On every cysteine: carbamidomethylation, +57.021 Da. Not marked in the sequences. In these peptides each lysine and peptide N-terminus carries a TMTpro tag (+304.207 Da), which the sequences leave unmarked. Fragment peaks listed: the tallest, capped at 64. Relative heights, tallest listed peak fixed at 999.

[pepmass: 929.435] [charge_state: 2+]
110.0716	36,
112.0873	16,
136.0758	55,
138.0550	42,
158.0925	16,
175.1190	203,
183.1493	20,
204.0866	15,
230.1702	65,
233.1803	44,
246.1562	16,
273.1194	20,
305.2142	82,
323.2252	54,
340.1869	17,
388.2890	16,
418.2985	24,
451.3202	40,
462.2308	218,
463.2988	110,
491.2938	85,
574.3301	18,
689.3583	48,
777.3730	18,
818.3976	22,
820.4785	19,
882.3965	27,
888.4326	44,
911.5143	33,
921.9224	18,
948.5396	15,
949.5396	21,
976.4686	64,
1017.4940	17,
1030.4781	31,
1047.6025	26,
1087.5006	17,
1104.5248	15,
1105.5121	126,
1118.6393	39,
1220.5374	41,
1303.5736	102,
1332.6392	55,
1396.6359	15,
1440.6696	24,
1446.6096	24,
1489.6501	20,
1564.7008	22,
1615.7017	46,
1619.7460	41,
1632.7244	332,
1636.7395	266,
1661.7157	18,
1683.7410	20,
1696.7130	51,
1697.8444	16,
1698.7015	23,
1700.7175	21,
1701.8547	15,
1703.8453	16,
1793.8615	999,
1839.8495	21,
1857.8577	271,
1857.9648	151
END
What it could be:
#1 WM(+15.99)DEAQSLDTADR, probability 0.99
Elemental formula: C71[13C]7H121N19[15N]2O29S
Calculated mass: 1856.8535 Da
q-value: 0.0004
Taxon: Python bivittatus
Precursor neutral mass: 1856.855 Da
Matched peaks:
175.1190	y1
462.2308	y4
777.3730	y7
976.4686	y9
1105.5121	y10
1220.5374	y11
491.2938	b1
882.3965	b4
1396.6359	b9
1683.7410	b12
158.0925	y1-NH3
273.1194	y2-NH3
1087.5006	y10-H2O
1303.5736	y12-CH4SO
574.3301	b2-CH4SO
689.3583	b3-CH4SO
818.3976	b4-CH4SO
1017.4940	b6-CH4SO
1104.5248	b7-CH4SO
1332.6392	b9-CH4SO
1619.7460	b12-CH4SO
463.2988	a1
1857.8577	precursor
112.0873	imm. R-NH3
305.2142	whole tag

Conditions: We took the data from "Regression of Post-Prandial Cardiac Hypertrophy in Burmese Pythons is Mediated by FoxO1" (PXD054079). Sample source (organism): Python bivittatus. Sample details: material: heart ventricle tissue; mixed: pooled feeding timepoints (TMT multiplex). The protease here was trypsin. Measurements were performed with Q Exactive HF-X as the instrument. Multiply charged fragments may be listed at their singly charged m/z, since the data were charge-deconvoluted.